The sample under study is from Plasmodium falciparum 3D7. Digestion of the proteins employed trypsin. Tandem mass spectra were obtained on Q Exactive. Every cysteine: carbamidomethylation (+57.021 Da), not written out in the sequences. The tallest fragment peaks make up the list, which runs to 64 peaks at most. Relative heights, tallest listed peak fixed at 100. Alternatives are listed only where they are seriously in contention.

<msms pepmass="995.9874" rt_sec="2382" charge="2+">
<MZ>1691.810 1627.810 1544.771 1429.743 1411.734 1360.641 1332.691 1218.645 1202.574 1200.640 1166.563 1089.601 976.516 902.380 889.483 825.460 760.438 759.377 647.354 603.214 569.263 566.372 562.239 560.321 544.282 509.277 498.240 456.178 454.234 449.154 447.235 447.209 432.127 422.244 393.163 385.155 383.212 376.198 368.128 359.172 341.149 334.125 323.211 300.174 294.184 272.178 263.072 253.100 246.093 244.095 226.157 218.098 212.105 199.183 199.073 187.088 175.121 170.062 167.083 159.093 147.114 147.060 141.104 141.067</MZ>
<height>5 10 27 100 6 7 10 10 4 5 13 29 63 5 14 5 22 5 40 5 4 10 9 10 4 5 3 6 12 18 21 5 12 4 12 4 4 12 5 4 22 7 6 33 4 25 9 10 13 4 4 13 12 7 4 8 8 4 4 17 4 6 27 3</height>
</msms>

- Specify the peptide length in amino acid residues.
  It has 17 residues.

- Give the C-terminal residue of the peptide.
  That is arginine (R).

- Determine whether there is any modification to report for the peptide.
  Yes. The peptide carries the following: oxidation on M3.

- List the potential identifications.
  #1 IWM(ox)DPNEISEISLANSR [fairly high, 90%]

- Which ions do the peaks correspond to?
  Imm-W at 159.093 | y1 at 175.121 | int. PN at 212.105 | int. NE at 244.095 | int. M(ox)D at 263.072 | a2 at 272.178 | b2 at 300.174 | int. WM(ox) at 334.125 | int. PNE at 341.149 | y3-NH3 at 359.172 | y3 at 376.198 | b3-CH4SO at 383.212 | b3 at 447.209 | y4 at 447.235 | int. WM(ox)D at 449.154 | int. PNEI at 454.234 | int. DPNE at 456.178 | b4-CH4SO at 498.240 | y5 at 560.321 | b4 at 562.239 | y6 at 647.354 | y7 at 760.438 | y8 at 889.483 | b7 at 902.380 | y9 at 976.516 | y10 at 1089.601 | y11-H2O at 1200.640 | y11 at 1218.645 | y12 at 1332.691 | y13-H2O at 1411.734 | y13 at 1429.743 | y14 at 1544.771 | y15-CH4SO at 1627.810 | y15 at 1691.810